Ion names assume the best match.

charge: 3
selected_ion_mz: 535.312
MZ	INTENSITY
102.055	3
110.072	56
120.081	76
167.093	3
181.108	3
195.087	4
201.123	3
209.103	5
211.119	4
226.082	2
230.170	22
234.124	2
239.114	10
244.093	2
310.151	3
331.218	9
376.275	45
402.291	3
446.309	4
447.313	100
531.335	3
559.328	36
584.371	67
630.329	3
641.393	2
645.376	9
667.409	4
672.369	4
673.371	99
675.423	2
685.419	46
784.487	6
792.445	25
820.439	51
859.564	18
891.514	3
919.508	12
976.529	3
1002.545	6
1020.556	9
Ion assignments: 102.055 imm(E) | 110.072 imm(H) | 120.081 imm(F) | 181.108 int. HA-CO | 201.123 int. VT | 209.103 int. HA | 211.119 int. TH-CO | 226.082 int. EN-H2O | 230.170 tag ion | 239.114 int. TH | 244.093 int. EN | 310.151 int. THA | 331.218 b1 | 376.275 y1 | 402.291 a2 | 447.313 y2 | 531.335 a3 | 559.328 b3 | 584.371 y3 | 645.376 a4 | 667.409 y4-H2O | 673.371 b4 | 685.419 y4 | 784.487 y5 | 792.445 a5 | 820.439 b5 | 891.514 a6 | 919.508 b6 | 1002.545 b7-H2O | 1020.556 b7
Peptide candidates: {"(+229.16)-TVENFVTHAK(+229.16)": "99%"}
Molecular formula: C67[13C]8H120N16[15N]2O20 | Calculated monoisotopic mass: 1602.9135 Da | Bond coverage: 8 of 9 | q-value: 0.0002 | Protein's organism: Staphylococcus aureus

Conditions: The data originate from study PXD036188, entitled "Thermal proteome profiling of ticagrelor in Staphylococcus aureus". The sample was prepared from Staphylococcus aureus. Two-dimensional thermal proteome profiling (temperature and ticagrelor concentration) was used to find proteins whose stability or abundance changes when Staphylococcus aureus lysate or live cells are exposed to the antiplatelet drug ticagrelor. This was part of a study of drug combinations in Gram-positive bacteria, where ticagrelor synergised with cationic antibiotics. Sample conditions: tmt mix: ticagrelor doses and temperatures (2D thermal proteome profiling). Digest: trypsin. The spectra were recorded on Q Exactive.